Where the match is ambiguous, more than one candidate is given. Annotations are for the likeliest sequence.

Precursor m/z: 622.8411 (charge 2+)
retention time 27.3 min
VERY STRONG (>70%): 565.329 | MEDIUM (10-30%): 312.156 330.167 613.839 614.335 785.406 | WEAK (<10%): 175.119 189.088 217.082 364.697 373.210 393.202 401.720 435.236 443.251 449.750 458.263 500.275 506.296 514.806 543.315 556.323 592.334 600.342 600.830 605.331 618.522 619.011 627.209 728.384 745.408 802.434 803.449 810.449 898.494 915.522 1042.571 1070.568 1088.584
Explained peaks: y1 = 175.119 | a2 = 189.088 | b2 = 217.082 | b3-H2O = 312.156 | b3 = 330.167 | y6-NH3^2+ = 364.697 | y6^2+ = 373.210 | y7^2+ = 401.720 | y3 = 435.236 | b4 = 443.251 | y8-NH3^2+ = 449.750 | y8^2+ = 458.263 | b5 = 500.275 | y9-NH3^2+ = 506.296 | y9^2+ = 514.806 | y10-H2O^2+ = 556.323 | y10^2+ = 565.329 | precursor-H2O^2+ = 613.839 | precursor-NH3^2+ = 614.335 | y6-NH3 = 728.384 | y6 = 745.408 | y7-NH3 = 785.406 | y7 = 802.434 | b8 = 810.449 | y8-NH3 = 898.494 | y8 = 915.522 | a10 = 1042.571 | b10 = 1070.568
Best hit: DTLLGPGRPYR (confident, 99%)
Molecular formula: C55H89N17O16
Cleavages seen: 7 of 10
Measured neutral mass: 1243.668 Da
Order taken from the database: P6-R8, P9-Y10

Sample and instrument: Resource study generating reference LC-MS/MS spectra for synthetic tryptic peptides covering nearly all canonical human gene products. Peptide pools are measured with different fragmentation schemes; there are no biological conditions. Sample conditions: run type: standard. Ions fragmented via HCD. These are synthetic peptides, not a digest.